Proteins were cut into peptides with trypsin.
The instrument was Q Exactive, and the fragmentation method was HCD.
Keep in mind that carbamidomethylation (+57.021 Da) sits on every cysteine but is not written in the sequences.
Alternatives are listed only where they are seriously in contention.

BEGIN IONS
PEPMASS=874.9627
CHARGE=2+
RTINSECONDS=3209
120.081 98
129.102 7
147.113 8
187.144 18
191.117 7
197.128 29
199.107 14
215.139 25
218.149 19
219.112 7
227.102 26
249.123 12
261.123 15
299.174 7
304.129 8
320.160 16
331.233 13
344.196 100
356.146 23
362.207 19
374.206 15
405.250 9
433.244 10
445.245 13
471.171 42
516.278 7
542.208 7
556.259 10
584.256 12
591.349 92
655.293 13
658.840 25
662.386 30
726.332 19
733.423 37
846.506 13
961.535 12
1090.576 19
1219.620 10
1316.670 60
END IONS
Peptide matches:
1) LTFAPEEDIAAPYIAK: confident
Monoisotopic mass: 1747.9033 Da | Precursor mass error: +4.3 ppm | Bond coverage: 13 of 15 | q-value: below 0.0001 | Observed mass: 1747.911 Da
Ions assigned: 147.113 y1; 218.149 y2; 331.233 y3; 591.349 y5; 662.386 y6; 733.423 y7; 846.506 y8; 961.535 y9; 1090.576 y10; 1219.620 y11; 1316.670 y12; 658.840 y12++; 215.139 b2; 362.207 b3; 433.244 b4; 129.102 y1-H2O; 197.128 b2-H2O; 344.196 b3-H2O; 187.144 a2; 405.250 a4; 191.117 FA-CO internal; 199.107 PE-CO internal; 219.112 FA internal; 227.102 PE internal; 249.123 TF internal; 261.123 PY internal; 320.160 TFA internal; 356.146 PEE internal; 374.206 PYI internal; 445.245 APYI internal; 471.171 PEED internal; 584.256 PEEDI internal; 655.293 PEEDIA internal; 120.081 Imm-F